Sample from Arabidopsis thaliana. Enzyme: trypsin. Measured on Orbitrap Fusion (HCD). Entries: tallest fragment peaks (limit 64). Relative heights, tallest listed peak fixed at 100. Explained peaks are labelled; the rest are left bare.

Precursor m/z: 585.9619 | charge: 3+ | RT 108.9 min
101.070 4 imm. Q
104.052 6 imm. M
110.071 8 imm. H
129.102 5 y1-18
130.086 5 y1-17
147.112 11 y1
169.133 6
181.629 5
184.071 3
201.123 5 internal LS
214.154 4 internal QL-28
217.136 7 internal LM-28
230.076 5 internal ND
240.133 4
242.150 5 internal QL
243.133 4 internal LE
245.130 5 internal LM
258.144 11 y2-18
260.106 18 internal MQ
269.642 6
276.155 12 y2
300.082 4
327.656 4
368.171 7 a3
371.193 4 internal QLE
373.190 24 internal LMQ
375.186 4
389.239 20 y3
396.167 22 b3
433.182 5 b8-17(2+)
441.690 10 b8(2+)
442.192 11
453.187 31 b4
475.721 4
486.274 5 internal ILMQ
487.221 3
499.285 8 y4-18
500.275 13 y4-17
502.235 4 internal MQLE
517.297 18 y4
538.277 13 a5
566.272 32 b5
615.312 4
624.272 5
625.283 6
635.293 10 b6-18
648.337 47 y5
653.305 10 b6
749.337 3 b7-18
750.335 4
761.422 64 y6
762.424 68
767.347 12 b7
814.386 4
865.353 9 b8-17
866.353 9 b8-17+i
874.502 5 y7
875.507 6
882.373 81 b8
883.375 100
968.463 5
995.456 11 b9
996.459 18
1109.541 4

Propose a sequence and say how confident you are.
[-17.0265]-QFHGLSNDILMQLEK
Probability correct: 99%
Alternatives: none close

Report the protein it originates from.
DExH-box ATP-dependent RNA helicase DExH12 (BRR2A, Q9SYP1), residues 1155 to 1169; number of other genes with the same peptide: 3.

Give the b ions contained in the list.
b3, b4, b5, b6, b7, b8 and b9.